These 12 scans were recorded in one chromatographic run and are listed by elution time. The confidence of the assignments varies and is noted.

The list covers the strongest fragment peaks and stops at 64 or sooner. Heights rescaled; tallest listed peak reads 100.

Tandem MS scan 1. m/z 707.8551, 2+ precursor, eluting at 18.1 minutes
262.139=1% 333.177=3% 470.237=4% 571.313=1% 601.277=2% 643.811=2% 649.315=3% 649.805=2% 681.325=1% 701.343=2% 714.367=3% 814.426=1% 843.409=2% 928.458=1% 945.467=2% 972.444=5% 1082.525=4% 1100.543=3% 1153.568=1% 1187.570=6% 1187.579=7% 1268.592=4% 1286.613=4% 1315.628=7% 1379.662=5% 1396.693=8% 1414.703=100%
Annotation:
- 262.139: y2+
- 333.177: y3+
- 470.237: y4+
- 601.277: y5+
- 649.315: y11-H2O++
- 649.805: y11-NH3++
- 701.343: b6+
- 714.367: y6+
- 814.426: b7+
- 843.409: y7+
- 928.458: b8-NH3+
- 945.467: b8+
- 972.444: y8+
- 1082.525: b9+
- 1100.543: y9+
- 1153.568: b10+
- 1187.570: y10+
- 1268.592: b11+
- 1315.628: y11+
- 1414.703: prec+
Shortlist:
- VQSKEELMHADK (near certain)
Cleavages seen: 11 of 11
Organism: Chryseobacterium nematophagum
Order not shown by the fragments: none

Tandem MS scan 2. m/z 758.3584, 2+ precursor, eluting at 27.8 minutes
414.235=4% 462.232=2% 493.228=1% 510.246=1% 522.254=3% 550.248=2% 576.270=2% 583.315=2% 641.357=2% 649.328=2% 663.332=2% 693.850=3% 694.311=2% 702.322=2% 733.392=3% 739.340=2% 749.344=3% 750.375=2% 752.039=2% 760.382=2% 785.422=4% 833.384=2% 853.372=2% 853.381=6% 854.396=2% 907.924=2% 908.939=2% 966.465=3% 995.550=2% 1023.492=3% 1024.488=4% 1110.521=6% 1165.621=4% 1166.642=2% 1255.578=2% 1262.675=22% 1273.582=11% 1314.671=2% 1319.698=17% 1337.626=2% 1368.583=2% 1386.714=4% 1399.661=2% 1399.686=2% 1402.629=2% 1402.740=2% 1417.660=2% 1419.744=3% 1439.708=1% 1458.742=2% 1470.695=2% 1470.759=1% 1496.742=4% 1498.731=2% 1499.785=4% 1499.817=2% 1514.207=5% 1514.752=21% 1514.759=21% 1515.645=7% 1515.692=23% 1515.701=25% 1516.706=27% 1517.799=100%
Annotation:
- 462.232: y4+
- 493.228: b4+
- 522.254: a5+
- 550.248: b5+
- 576.270: y5+
- 663.332: b6+
- 739.340: y6+
- 749.344: prec-H2O++
- 853.381: y7+
- 966.465: y8+
- 1023.492: y9+
- 1024.488: y9+ M+1
- 1110.521: y10+
- 1255.578: b11+
- 1273.582: y11+
- 1402.629: y12+
- 1515.701: prec+
- 1516.706: prec+ M+1
Shortlist:
- IEYSGINYNSNNK (very likely)
Cleavages seen: 10 of 12
Order not shown by the fragments: S10-N11, N12-K13

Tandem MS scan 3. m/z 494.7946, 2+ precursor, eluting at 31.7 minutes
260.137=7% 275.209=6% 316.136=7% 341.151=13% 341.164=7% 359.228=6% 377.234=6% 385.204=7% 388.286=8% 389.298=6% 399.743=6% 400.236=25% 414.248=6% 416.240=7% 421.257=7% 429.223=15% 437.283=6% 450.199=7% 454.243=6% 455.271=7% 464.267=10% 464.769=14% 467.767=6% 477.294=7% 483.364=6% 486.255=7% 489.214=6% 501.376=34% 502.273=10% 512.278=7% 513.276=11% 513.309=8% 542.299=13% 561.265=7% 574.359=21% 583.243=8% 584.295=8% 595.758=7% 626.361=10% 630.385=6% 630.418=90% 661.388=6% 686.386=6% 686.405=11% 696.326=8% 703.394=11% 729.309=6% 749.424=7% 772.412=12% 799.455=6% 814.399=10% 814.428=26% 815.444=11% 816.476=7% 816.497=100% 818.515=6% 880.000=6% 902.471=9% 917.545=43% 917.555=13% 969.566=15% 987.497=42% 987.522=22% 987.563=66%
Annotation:
- 275.209: y2+
- 341.164: b3-H2O+
- 399.743: y6-H2O++
- 400.236: y6-NH3++
- 483.364: y4-H2O+
- 501.376: y4+
- 542.299: internal WELL
- 630.418: y5+
- 816.497: y6+
- 917.545: y7+
Shortlist:
- ATWELLKK (near certain)
Cleavages seen: 5 of 7
Order not shown by the fragments: none

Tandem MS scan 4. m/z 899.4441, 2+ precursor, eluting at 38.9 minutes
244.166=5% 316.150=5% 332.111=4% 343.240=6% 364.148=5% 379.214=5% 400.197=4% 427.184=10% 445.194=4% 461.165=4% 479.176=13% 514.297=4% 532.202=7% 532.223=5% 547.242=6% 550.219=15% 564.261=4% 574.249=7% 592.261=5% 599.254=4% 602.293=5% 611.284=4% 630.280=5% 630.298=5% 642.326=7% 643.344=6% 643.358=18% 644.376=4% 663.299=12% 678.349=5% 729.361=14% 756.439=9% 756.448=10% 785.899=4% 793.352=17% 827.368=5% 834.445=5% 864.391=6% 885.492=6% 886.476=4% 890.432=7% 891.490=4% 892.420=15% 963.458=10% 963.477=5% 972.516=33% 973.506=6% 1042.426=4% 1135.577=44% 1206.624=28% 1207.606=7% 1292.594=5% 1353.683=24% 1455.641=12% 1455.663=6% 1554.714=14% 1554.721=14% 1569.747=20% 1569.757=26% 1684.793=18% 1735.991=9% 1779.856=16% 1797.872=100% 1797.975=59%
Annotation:
- 244.166: y2+
- 316.150: b3+
- 332.111: internal DSE
- 343.240: y3+
- 364.148: internal SEF
- 400.197: internal HYV
- 427.184: b4-H2O+
- 445.194: b4+
- 479.176: internal DSEF
- 574.249: b5-H2O+
- 592.261: b5+
- 643.358: y5+
- 663.299: b6+
- 756.439: y6+
- 885.492: y7+
- 890.432: prec-H2O++
- 972.516: y8+
- 1042.426: b9+
- 1135.577: y9+
- 1206.624: y10+
- 1292.594: b11+
- 1353.683: y11+
- 1455.641: b12+
- 1554.714: b13+
- 1569.757: y13+
- 1684.793: y14+
- 1797.872: prec+
Shortlist:
- IDSEFAYSEIHYVPK (near certain)
Cleavages seen: 13 of 14
Organism: Chryseobacterium nematophagum
Order not shown by the fragments: P14-K15

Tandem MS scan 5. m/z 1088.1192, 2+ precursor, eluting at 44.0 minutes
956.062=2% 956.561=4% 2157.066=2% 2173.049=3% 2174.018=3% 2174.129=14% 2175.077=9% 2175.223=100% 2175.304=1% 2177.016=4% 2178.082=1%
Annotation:
- 956.062: y16++
- 956.561: y16++ M+1
- 2175.223: prec+
Shortlist:
- TYPHLKDVKPVVLYEFVK (toss-up)

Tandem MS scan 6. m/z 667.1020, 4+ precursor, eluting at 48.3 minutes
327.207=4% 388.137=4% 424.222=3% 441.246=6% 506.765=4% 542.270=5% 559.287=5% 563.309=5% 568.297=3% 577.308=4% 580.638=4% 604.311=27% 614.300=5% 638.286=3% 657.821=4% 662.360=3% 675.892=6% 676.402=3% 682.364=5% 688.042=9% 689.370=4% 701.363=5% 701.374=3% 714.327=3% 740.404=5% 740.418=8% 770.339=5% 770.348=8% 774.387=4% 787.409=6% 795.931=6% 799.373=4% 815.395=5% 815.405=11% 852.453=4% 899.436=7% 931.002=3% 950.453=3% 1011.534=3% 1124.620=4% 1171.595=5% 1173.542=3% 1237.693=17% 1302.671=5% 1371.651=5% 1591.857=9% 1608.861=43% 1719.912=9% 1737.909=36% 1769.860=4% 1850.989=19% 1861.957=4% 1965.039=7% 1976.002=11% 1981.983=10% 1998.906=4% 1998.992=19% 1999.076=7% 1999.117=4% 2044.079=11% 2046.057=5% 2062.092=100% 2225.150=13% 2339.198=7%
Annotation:
- 327.207: b3+
- 388.137: internal EEE
- 424.222: b4-NH3+
- 441.246: b4+
- 604.311: b5+
- 638.286: y5-H2O+
- 675.892: y11++
- 688.042: y17+++
- 701.363: b6+
- 740.418: y12++
- 770.339: y6+
- 787.409: a7+
- 795.931: y13-H2O++
- 815.405: b7+
- 1011.534: y8+
- 1124.620: y9+
- 1237.693: y10+
- 1591.857: y13-NH3+
- 1608.861: y13+
- 1719.912: y14-H2O+
- 1737.909: y14+
- 1850.989: y15+
- 1965.039: y16+
- 2044.079: y17-H2O+
- 2062.092: y17+
- 2225.150: y18+
- 2339.198: y19+
Shortlist:
- INVNYPNLEEEILIIKNEHENK (near certain)
Cleavages seen: 13 of 21
Organism: Chryseobacterium nematophagum
Order not shown by the fragments: I1-V3, I15-K16, N17-K22

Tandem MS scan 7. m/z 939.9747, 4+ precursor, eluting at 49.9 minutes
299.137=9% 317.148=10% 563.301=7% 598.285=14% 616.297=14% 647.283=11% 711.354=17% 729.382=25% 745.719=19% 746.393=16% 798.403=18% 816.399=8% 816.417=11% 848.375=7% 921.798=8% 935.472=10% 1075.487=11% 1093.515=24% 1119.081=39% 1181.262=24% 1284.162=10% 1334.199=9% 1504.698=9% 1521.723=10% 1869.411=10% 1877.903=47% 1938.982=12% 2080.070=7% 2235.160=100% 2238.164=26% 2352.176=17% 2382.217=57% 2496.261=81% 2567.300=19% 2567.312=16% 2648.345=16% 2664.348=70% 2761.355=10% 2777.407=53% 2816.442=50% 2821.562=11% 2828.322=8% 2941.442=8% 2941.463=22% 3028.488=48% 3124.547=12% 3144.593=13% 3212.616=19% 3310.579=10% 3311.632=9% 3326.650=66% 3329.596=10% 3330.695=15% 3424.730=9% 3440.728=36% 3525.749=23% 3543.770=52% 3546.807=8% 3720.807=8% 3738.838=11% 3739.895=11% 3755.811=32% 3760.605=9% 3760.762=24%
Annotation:
- 299.137: b3-H2O+
- 317.148: b3+
- 563.301: y5+
- 598.285: b6-H2O+
- 616.297: b6+
- 729.382: b7+
- 745.719: y20+++
- 816.417: b8+
- 935.472: prec-H2O++++
- 1093.515: b10+
- 1181.262: y32+++
- 1284.162: y23++
- 1504.698: b14-H2O+
- 2235.160: y20+
- 2382.217: y21+
- 2496.261: y22+
- 2567.300: y23+
- 2664.348: y24+
- 2761.355: y25-NH3+
- 2941.463: y26+
- 3028.488: y27+
- 3124.547: y28-NH3+
- 3212.616: y29+
- 3310.579: y30-NH3+
- 3440.728: y31+
Shortlist:
- SQTIDALSYNPANFPTVNVEKIDGKDYNVLTSDK (very likely)
Cleavages seen: 12 of 33
Organism: Chryseobacterium nematophagum
Order not shown by the fragments: S1-Q2, I4-D5, Y9-N10, P15-V29, L30-K34

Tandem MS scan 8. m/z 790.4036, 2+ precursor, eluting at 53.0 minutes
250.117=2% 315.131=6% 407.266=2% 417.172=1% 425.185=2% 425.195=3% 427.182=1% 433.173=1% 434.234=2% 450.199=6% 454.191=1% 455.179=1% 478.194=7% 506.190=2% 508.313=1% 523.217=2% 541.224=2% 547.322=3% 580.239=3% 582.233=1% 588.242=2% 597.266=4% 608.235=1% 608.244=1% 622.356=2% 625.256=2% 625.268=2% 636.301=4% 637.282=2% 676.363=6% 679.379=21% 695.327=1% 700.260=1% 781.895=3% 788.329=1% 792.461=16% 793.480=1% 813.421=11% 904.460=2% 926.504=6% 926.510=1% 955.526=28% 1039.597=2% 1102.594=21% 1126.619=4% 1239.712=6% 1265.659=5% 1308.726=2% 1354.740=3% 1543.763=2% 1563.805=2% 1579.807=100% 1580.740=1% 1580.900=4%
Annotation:
- 315.131: b3+
- 407.266: y3+
- 425.185: internal NYF
- 450.199: a4+
- 478.194: b4+
- 508.313: y4+
- 588.242: internal NYFY
- 597.266: a5+
- 608.235: b5-NH3+
- 622.356: y5+
- 625.256: b5+
- 679.379: y6+
- 788.329: b6+
- 792.461: y7+
- 955.526: y8+
- 1102.594: y9+
- 1265.659: y10+
Shortlist:
- AENYFYLGNTFLK (very likely)
Cleavages seen: 8 of 12
Order not shown by the fragments: A1-N3, F11-K13

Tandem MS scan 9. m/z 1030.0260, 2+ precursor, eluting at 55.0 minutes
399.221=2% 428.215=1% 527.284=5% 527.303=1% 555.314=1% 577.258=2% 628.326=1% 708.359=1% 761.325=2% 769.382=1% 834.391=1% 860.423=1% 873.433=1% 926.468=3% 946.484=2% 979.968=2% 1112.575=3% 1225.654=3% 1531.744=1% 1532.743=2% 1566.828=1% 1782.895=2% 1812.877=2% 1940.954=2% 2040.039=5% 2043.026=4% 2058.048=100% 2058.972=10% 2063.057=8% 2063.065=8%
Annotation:
- 708.359: y6+
- 834.391: b7+
- 926.468: y8+
- 1112.575: y10+
- 1225.654: y11+
- 1566.828: y14+
- 1782.895: y16+
Shortlist:
- YLSENNIISVFAGDFNKK (very likely)
Cleavages seen: 6 of 17
Order not shown by the fragments: Y1-L2, S3-E4, N5-I7, S9-V10, F11-A12, G13-K18

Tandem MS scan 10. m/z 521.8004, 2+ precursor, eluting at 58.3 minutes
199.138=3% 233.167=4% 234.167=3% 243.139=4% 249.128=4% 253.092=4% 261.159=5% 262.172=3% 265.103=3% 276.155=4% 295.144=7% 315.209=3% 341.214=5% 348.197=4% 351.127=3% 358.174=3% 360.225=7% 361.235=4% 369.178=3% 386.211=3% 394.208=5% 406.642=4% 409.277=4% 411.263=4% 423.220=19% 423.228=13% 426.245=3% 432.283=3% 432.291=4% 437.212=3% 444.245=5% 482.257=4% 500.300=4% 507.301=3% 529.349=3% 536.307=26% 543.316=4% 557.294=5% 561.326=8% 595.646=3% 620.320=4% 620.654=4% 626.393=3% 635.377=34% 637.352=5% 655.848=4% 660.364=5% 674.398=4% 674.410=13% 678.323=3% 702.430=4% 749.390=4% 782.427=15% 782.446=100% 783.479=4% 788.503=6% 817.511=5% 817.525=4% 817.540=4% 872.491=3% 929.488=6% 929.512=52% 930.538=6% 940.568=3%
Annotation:
- 233.167: a2+
- 261.159: b2+
- 276.155: y2+
- 295.144: internal FF
- 360.225: internal FVL
- 423.220: y3+
- 507.301: b4+
- 536.307: y4+
- 635.377: y5+
- 782.446: y6+
- 929.512: y7+
Shortlist:
- IFFVLFEK (near certain)
Cleavages seen: 6 of 7
Organism: Chryseobacterium nematophagum
Order not shown by the fragments: E7-K8

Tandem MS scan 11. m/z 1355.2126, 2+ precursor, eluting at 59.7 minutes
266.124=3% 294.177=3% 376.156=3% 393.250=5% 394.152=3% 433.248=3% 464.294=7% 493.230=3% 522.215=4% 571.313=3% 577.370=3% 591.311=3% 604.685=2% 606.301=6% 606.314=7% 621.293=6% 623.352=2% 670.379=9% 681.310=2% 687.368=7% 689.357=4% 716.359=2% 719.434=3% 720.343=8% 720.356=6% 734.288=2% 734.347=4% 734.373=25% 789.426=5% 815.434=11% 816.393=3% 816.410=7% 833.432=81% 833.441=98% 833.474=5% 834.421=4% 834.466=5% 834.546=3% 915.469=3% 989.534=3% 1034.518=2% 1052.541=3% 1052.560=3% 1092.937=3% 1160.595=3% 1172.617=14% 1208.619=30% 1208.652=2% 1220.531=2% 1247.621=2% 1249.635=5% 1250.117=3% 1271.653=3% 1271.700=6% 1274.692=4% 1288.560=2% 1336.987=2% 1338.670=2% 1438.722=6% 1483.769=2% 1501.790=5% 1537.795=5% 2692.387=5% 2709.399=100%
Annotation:
- 294.177: y2+
- 393.250: y3+
- 464.294: y4+
- 577.370: y5+
- 606.314: b5+
- 716.359: b6-H2O+
- 719.434: y7+
- 734.373: b6+
- 815.434: b7-H2O+
- 816.410: b7-NH3+
- 833.441: b7+
- 834.466: y8+
- 1052.560: y19++
- 1172.617: b10+
- 1208.619: y11+
- 1271.700: b11+
- 1438.722: y13+
- 1483.769: b13-H2O+
- 1501.790: b13+
- 1537.795: y14+
- 2709.399: prec+
Shortlist:
- VIYTEQVPEIVTEPNYDAALAVFK (near certain)
Cleavages seen: 12 of 23
Organism: Chryseobacterium nematophagum
Order not shown by the fragments: V1-E5, P8-I10, T12-E13, P14-Y16, F23-K24

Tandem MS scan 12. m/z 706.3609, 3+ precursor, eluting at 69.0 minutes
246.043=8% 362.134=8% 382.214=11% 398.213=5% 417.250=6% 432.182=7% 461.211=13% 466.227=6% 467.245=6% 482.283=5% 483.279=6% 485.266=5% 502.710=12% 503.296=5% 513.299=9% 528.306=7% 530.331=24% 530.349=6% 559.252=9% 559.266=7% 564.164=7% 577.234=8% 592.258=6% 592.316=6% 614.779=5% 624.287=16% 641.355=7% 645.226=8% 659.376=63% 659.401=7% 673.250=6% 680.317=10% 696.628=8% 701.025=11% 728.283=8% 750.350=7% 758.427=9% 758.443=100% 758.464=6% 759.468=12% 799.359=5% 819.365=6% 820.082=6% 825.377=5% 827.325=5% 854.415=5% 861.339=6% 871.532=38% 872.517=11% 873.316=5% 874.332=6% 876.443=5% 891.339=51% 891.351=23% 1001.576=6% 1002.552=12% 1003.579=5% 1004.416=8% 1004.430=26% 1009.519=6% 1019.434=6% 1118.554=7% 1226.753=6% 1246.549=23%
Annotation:
- 362.134: b3+
- 417.250: y3+
- 461.211: b4+
- 485.266: internal ELLE
- 513.299: y4-NH3+
- 530.331: y4+
- 641.355: y5-H2O+
- 659.376: y5+
- 673.250: b6-H2O+
- 758.443: y6+
- 871.532: y7+
- 873.316: b8-H2O+
- 891.339: b8+
- 1004.430: b9+
- 1009.519: y17++
- 1226.753: y10+
- 1246.549: b11+
Shortlist:
- VDM[Oxidation]VDDAELLELVELELR (near certain)
Cleavages seen: 10 of 17
Organism: Chryseobacterium nematophagum
Order not shown by the fragments: D2-M3, D5-E8, L10-E11, E16-R18

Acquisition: The sample was taken from Chryseobacterium nematophagum. The study asks how Rhs toxin complexes (RtnA, RtnB, RtnC) of Chryseobacterium nematophagum are secreted and whether secretion depends on the type IX secretion system. Culture supernatant proteins (secretomes) from wild type and a T9SS mutant were compared by label-free proteomics, three replicates each. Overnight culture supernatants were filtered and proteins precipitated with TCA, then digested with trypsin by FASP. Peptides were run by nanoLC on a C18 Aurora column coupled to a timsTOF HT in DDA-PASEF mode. Sample conditions: material: culture supernatant (secreted proteins); time: overnight culture; extract: TCA precipitation. Protease: trypsin. The instrument was timsTOF HT.